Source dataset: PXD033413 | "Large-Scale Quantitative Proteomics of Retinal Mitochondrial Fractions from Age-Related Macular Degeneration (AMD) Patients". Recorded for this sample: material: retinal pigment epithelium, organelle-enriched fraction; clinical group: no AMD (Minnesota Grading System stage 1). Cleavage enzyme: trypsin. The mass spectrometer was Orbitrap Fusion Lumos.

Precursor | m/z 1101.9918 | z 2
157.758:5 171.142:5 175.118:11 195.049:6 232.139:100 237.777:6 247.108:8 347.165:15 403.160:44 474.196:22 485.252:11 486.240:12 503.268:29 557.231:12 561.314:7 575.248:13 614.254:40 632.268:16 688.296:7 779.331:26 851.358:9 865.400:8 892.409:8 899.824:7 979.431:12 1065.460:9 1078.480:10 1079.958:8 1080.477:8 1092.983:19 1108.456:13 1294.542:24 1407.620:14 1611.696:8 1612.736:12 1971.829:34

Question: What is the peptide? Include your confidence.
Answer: (pyro)-QYQATGFLWEQYSDRDGR
Estimated probability: 99%

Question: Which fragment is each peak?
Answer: 232.139 = y2, 403.160 = b3, 614.254 = b6-18, 1971.829 = b16, 503.268 = y4, 779.331 = b7, 1294.542 = y10-17, 474.196 = b4, 1092.983 = prec-18^2, 632.268 = b6, 347.165 = y3, 1407.620 = y11-17, 1108.456 = y9-17, 575.248 = b5, 557.231 = b5-18, 486.240 = y4-17, 979.431 = y8-17, 485.252 = y4-18, 175.118 = y1, 1078.480 = b9, 851.358 = y7-17, 865.400 = y14^2, 892.409 = b8, 247.108 = a2, 1611.696 = y13-17, 688.296 = y6-17